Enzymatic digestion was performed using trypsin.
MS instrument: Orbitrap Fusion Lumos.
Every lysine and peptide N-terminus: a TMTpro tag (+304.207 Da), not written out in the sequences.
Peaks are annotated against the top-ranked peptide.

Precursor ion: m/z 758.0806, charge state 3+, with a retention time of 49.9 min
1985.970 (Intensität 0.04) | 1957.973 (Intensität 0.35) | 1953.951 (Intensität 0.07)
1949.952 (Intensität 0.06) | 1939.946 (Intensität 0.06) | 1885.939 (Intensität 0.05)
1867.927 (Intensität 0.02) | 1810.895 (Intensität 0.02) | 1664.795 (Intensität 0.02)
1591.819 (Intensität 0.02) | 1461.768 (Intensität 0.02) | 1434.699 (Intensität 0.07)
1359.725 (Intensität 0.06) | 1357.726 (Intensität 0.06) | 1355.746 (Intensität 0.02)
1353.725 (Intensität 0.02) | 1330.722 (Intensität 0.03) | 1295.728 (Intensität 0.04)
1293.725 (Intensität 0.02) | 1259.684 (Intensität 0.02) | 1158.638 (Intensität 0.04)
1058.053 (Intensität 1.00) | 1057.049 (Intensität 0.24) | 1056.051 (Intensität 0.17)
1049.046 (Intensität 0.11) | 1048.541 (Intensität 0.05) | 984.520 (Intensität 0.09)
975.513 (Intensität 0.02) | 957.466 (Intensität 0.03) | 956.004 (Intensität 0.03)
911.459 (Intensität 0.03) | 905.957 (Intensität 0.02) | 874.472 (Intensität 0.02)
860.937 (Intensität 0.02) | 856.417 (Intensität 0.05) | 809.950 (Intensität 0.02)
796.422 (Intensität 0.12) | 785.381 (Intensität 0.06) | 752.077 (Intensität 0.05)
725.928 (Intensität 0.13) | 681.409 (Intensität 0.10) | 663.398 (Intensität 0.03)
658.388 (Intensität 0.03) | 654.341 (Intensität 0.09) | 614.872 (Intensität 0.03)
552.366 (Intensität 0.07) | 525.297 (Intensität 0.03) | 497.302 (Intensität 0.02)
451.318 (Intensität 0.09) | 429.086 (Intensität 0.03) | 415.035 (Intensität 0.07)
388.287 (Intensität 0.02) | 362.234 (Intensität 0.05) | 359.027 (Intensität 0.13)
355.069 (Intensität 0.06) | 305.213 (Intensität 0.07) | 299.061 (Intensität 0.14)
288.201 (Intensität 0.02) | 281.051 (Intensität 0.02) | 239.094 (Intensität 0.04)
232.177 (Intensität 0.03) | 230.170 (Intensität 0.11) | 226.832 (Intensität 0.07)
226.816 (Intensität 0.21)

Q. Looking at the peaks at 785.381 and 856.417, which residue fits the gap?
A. The observed gap, 71.036, agrees with the residue mass of alanine (A), 71.037.

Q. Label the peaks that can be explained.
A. 451.318 y1 +K | 552.366 y2 +T | 681.409 y3 +E | 614.872 y5²⁺ +KD | 658.388 y6²⁺ +S | 809.950 y9²⁺ +MAT | 874.472 y10²⁺ +E | 956.004 y11²⁺ +Y | 362.234 b1 +G | 525.297 b2 +Y | 654.341 b3 +E | 785.381 b4 +M | 856.417 b5 +A | 957.466 b6 +T | 1591.819 b9 +SKD | 860.937 b10²⁺ +E | 911.459 b11²⁺ +T | 663.398 y3-H2O | 497.302 a2 | 752.077 prec-H2O³⁺ | 305.213 intact tag

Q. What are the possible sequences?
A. GYEMATSKDETK
Confidence: 99%

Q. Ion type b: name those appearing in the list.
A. b1, b2, b3, b4, b5, b6, b9, b10 and b11.

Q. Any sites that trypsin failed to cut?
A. It contains 1, located after K8.